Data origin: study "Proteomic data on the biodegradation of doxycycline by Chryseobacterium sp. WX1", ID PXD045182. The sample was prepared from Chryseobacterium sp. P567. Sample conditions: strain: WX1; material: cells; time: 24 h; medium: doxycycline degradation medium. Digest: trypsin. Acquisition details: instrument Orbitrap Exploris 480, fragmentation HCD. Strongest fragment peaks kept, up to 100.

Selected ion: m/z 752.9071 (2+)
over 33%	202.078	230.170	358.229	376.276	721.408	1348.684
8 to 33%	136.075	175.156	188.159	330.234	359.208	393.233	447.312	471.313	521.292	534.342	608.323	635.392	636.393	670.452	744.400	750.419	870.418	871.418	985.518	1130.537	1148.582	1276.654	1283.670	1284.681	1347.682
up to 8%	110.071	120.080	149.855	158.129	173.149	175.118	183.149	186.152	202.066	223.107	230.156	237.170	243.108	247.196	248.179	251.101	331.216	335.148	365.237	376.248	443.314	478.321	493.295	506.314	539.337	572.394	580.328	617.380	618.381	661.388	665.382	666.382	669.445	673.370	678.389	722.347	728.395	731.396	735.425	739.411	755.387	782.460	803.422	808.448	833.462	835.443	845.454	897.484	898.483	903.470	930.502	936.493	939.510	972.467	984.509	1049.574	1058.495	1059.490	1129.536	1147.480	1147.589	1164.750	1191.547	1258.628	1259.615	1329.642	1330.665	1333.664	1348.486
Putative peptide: [+229.1629]-QYSFDTSAK[+229.1629]
ID confidence: 99%
PTMs: a TMT 6/10/11-plex tag on the N-terminus and a TMT 6/10/11-plex tag on K9
Formula: C62[13C]8H107N13[15N]2O21
Bond coverage: 8 of 8
From protein: Outer membrane protein beta-barrel domain-containing protein (EU348_04820, A0A411DJK1)
Location: 400-408
Precursor neutral mass: 1503.800 Da
Peak assignments:
Imm-F 120.080
Imm-Y 136.075
whole tag 230.170
a1 330.234
b1 358.229
y1 376.276
y2 447.312
a2 493.295
b2 521.292
y3 534.342
a3 580.328
b3 608.323
y4-H2O 617.380
y4 635.392
y5 750.419
b4 755.387
b5 870.418
b5 13C 871.418
y6 897.484
b7 1058.495
b8 1129.536
y8 1147.589